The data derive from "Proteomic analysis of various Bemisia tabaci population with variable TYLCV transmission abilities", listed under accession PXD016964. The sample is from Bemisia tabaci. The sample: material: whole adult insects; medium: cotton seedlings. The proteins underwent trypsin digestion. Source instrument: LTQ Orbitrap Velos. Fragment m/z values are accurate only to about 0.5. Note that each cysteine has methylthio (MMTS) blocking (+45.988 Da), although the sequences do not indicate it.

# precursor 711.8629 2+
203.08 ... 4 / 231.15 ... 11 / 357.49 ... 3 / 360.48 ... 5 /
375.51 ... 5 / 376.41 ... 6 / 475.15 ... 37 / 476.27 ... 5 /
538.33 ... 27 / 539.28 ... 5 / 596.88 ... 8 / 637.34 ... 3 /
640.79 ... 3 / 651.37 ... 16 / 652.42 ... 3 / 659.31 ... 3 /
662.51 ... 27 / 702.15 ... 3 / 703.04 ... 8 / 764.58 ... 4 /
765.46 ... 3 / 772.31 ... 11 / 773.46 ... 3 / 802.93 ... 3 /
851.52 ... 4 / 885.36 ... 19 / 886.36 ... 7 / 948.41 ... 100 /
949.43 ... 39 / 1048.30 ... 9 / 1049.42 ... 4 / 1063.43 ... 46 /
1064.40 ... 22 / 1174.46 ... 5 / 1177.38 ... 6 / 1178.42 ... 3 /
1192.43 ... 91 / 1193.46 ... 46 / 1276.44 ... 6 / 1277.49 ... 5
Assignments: [(538.33, "y4"), (651.37, "y5 +L"), (764.58, "y6 +L"), (851.52, "y7 +S"), (948.41, "y8 +P"), (1063.43, "y9 +D"), (1192.43, "y10 +E"), (596.88, "y10^2"), (662.51, "y11^2 +M"), (231.15, "b2 +VM"), (475.15, "b4 +ED"), (659.31, "b6 +PS"), (772.31, "b7 +L"), (885.36, "b8 +L"), (1048.30, "b9 +Y"), (1177.38, "b10 +E"), (1276.44, "b11 +V"), (1174.46, "y10-H2O"), (203.08, "a2"), (703.04, "prec-H2O^2"), (476.27, "b4 M+1"), (539.28, "y4 M+1"), (652.42, "y5 M+1"), (765.46, "y6 M+1"), (773.46, "b7 M+1"), (886.36, "b8 M+1"), (949.43, "y8 M+1"), (1049.42, "b9 M+1"), (1064.40, "y9 M+1"), (1178.42, "b10 M+1"), (1193.46, "y10 M+1"), (1277.49, "b11 M+1")]
Likeliest peptide: VMEDPSLLYEVK
Confidence: 99%
Modifications: none
Elemental formula: C64H103N13O21S
Calculated monoisotopic mass: 1421.7112 Da
Precursor mass error: +0.0 ppm
Share of listed intensity explained: 95%
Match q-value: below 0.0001
Protein match: 6-pyruvoyltetrahydropterin synthase (BEMITA_LOCUS11838, A0A9P0F5Z7)
Precursor neutral mass: 1421.711 Da
Residues whose order the peaks leave open: none